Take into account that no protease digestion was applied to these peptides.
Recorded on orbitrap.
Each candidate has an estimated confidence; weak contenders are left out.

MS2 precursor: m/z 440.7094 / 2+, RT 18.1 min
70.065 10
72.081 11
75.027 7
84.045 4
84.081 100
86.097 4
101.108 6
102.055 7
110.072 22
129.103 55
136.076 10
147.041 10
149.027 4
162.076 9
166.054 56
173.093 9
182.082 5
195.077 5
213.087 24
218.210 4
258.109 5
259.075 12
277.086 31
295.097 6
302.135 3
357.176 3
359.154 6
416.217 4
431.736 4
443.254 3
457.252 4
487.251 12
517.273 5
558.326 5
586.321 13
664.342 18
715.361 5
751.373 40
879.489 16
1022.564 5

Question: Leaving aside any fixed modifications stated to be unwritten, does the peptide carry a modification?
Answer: Yes, specifically oxidation on M8.

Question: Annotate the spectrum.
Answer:
y(1) +M(+15.99) 166.054
y(2) +E 295.097
b(4) 416.217
b(5) +A 487.251
b(6) +V 586.321
b(7) +E 715.361
y(2)-H2O 277.086
a(1) 101.108
a(6) 558.326
internal-DAA 258.109
internal-DAAV 357.176
internal-TDAA 359.154
imm(V) 72.081
imm(E-H2O) 84.045
imm(K-NH3) 84.081
imm(E) 102.055

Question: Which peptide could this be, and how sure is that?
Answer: KTDAAVEM(+15.99)
Assignment confidence: 98%

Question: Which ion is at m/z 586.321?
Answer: The peak at m/z 586.321 is assigned to b(6), which represents the first 6 residues (KTDAAV), charge 1+.